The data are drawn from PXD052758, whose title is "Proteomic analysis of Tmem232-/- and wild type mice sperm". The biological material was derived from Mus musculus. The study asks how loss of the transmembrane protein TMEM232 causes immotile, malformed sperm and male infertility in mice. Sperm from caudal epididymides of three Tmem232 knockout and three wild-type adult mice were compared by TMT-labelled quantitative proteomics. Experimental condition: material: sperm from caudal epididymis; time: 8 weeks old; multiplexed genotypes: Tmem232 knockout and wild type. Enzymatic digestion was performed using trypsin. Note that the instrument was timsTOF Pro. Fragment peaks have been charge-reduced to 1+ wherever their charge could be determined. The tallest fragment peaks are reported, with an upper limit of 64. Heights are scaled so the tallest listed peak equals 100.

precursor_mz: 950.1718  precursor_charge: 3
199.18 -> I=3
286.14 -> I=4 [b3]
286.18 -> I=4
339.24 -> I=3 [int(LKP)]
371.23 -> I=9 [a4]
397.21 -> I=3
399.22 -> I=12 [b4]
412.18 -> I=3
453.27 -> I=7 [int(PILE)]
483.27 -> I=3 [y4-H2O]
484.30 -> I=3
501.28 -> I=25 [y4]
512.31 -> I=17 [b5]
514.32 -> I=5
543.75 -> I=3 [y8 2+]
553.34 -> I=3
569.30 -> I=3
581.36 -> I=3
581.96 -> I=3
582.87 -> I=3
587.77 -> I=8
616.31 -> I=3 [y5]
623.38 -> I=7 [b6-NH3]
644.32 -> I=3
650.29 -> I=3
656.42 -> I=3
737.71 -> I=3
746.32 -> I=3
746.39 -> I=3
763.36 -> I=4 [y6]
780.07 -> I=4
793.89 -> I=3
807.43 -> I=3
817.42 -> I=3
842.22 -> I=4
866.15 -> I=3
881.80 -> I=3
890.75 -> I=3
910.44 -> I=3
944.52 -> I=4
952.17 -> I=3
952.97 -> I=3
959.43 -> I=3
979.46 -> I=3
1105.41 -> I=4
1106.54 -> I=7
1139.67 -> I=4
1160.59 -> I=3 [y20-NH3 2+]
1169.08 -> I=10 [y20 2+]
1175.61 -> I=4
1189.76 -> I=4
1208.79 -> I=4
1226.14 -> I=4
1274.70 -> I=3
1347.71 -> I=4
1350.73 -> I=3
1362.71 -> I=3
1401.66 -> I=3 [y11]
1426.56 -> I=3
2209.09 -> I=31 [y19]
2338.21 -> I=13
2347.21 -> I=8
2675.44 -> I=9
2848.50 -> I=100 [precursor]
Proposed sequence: GDLLLKPILEVAGQDISHWFDPQTR
How sure: probable, 90%
PTMs: none | Mass error: +0.6 ppm | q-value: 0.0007 | From protein: Cytochrome b5 domain-containing protein 1 (Cyb5d1, Q5NCY3) | Taxon: Mus musculus | Precursor neutral mass: 2847.494 Da